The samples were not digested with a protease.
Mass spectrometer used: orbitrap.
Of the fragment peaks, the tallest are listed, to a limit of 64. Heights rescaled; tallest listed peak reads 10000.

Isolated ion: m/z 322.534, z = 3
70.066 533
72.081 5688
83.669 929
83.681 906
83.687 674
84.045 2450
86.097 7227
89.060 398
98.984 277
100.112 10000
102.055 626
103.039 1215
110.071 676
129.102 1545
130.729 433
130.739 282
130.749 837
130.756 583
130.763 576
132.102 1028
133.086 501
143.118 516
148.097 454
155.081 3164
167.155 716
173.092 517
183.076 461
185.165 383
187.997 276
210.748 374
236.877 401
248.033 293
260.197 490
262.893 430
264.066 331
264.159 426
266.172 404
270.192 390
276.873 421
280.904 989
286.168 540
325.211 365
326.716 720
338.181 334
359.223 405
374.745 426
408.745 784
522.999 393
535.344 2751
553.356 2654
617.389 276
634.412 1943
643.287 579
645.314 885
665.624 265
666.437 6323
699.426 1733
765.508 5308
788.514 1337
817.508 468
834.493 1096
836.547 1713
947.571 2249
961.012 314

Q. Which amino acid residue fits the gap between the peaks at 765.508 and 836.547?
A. Delta = 71.039; match: alanine (A) (residue mass 71.037).

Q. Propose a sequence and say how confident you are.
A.
1. EAVLRHKL (confidence 0.90)
2. EAIVKRHI (confidence 0.05)
More than one sequence is compatible with the scan.

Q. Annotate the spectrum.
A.
imm(V): 72.081
imm(E-H2O): 84.045
imm(L/I): 86.097
a1: 102.055
imm(H): 110.071
y1: 132.102
a2: 173.092
b2-H2O: 183.076
y2: 260.197
internal-LR: 270.192
y5-NH3++: 325.211
y6-NH3++: 374.745
b7-H2O++: 408.745
y4-H2O: 535.344
y4: 553.356
y5: 666.437
y6: 765.508
b7: 834.493
y7: 836.547

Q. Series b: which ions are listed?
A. b7.

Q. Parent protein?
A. GDH/6PGL endoplasmic bifunctional protein (H6PD, O95479), residues 287 to 294.